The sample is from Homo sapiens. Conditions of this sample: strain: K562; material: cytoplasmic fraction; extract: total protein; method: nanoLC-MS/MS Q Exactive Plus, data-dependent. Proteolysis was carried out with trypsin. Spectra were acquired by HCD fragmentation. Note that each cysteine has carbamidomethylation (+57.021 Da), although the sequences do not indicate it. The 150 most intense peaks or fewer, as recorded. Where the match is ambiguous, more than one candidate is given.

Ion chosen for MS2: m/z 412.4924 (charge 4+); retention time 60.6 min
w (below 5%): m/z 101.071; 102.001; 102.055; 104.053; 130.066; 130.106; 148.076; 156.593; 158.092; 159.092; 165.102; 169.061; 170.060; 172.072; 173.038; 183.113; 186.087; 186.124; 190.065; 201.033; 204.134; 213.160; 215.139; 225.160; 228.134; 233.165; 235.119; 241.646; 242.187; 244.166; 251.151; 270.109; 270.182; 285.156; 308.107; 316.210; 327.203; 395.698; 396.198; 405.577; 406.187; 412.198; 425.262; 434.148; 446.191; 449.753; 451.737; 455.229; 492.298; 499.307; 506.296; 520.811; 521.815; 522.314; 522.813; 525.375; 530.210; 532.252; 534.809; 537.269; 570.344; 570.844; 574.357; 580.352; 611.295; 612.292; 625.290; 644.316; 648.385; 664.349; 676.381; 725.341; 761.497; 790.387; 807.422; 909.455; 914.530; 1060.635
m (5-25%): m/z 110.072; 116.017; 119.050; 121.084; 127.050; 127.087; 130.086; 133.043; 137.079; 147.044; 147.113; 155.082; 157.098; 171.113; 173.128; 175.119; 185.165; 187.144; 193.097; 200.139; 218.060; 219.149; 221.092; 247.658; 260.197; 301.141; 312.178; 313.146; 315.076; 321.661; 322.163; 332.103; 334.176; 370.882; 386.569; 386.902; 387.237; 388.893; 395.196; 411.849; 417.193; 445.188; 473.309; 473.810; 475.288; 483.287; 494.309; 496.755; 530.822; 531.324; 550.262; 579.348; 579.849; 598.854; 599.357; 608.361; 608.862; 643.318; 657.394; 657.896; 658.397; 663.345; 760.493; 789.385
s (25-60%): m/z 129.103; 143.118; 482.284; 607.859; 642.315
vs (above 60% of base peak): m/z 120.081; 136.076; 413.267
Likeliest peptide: YGLVGPN[+0.9840]GKGKTTLLK (high)
Theoretical neutral mass: 1645.9403 Da
Source protein: ATP-binding cassette sub-family F member 1 (ABCF1, Q8NE71)
Location: 332-347
Taxon: Homo sapiens
Neutral mass: 1645.940 Da
Residues the ladder does not order: Y1-G2, G8-K9, G10-T13
Ions assigned:
mz,ion
129.103,y1-H2O
130.086,y1-NH3
130.106,y1-H2O isotope
136.076,immonium Y
137.079,immonium Y isotope
147.113,y1
187.144,y3++
193.097,a2
221.092,b2
242.187,y2-H2O
260.197,y2
270.109,int. GPN[+0.9840]
270.182,int. GLV
327.203,int. GLVG
334.176,b3
386.569,y11+++
386.902,y11+++ isotope
387.237,y11+++ 2nd isotope
405.577,y12+++
455.229,int. PN[+0.9840]GKG
473.309,y9++
473.810,y9++ isotope
521.815,y10-H2O++
522.314,y10-NH3++
522.813,y10-NH3++ isotope
530.822,y10++
531.324,y10++ isotope
570.344,y11-H2O++
570.844,y11-H2O++ isotope
579.348,y11++
579.849,y11++ isotope
580.352,y11++ 2nd isotope
598.854,y12-H2O++
599.357,y12-H2O++ isotope
607.859,y12++
608.361,y12++ isotope
608.862,y12++ 2nd isotope
648.385,y13-H2O++
657.394,y13++
657.896,y13++ isotope
658.397,y13++ 2nd isotope
760.493,y7
761.497,y7 isotope
1060.635,y10
Likely interfering peptide: CGNLFCGLHR (3+, m/z 411.86): y1 175.119, b2 218.060, y2 312.178, b3 332.103, y3 425.262, b4 445.188, y4 482.284, y5 642.315, y6 789.385